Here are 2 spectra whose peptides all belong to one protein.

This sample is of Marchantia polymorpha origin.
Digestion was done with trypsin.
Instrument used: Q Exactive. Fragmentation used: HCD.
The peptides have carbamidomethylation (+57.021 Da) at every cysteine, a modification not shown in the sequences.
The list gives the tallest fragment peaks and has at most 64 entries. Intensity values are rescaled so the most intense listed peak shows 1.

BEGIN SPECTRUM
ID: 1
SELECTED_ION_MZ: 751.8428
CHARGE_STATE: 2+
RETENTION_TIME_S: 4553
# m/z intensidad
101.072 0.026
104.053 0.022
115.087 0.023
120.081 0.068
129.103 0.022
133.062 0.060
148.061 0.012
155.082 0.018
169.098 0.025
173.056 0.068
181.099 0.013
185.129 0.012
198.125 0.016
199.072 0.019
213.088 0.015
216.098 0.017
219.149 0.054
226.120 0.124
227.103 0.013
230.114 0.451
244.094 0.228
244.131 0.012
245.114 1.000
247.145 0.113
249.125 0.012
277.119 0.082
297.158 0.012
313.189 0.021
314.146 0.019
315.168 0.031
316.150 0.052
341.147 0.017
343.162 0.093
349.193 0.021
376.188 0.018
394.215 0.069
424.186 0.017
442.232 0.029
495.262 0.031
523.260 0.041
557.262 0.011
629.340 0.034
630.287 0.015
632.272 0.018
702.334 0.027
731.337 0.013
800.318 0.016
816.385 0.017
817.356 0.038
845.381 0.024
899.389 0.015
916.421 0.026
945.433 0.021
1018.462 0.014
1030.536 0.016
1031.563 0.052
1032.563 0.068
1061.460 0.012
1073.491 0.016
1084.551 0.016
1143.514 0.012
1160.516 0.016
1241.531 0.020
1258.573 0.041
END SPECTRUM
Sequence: DGAVVDKMEGANAPE (near certain, 99%)
Labelled peaks: {"Imm-M": 104.053, "y1": 148.061, "internal-AP": 169.098, "b2": 173.056, "a3": 216.098, "y2-H2O": 227.103, "b3": 244.094, "internal-DK": 244.131, "y2": 245.114, "internal-GANA": 314.146, "a4": 315.168, "y3": 316.150, "b4": 343.162, "b5": 442.232, "b6": 557.262, "y8-H2O": 800.318, "b8": 816.385, "b9": 945.433, "y10": 1061.460, "b11": 1073.491, "y11-NH3": 1143.514, "y11": 1160.516, "b13": 1258.573}

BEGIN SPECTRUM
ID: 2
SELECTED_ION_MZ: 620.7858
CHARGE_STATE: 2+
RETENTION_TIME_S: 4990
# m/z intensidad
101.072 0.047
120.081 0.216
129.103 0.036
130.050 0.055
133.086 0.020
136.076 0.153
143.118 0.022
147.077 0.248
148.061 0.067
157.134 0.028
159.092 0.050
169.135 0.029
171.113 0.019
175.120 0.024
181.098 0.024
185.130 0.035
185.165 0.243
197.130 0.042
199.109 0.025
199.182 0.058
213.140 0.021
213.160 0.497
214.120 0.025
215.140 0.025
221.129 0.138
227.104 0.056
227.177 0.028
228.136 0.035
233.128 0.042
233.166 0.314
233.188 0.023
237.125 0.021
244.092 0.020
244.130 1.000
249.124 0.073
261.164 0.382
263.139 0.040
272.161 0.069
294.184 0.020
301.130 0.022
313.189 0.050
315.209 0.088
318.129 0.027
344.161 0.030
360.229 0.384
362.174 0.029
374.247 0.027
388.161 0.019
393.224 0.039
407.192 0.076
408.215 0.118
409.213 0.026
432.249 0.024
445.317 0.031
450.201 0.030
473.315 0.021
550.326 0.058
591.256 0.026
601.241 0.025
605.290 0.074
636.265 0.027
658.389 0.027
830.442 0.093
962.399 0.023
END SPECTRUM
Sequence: TFSNWPTYPQ (near certain, 99%)
Labelled peaks: {"Imm-Q": 101.072, "Imm-F": 120.081, "y1-NH3": 130.050, "Imm-Y": 136.076, "y1": 147.077, "Imm-W": 159.092, "a2": 221.129, "y2-NH3": 227.104, "y2": 244.130, "b2": 249.124, "internal-PTY-H2O": 344.161, "internal-PTY": 362.174, "internal-SNW": 388.161, "y3": 407.192, "b4": 450.201, "y5": 605.290}

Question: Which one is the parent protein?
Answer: Thioredoxin domain-containing protein (AXG93_17s1020, A0A176VHX6).

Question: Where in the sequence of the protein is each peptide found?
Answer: DGAVVDKMEGANAPE (85-99), TFSNWPTYPQ (460-469).

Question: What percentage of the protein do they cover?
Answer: Coverage = 25/498 residues = 5%.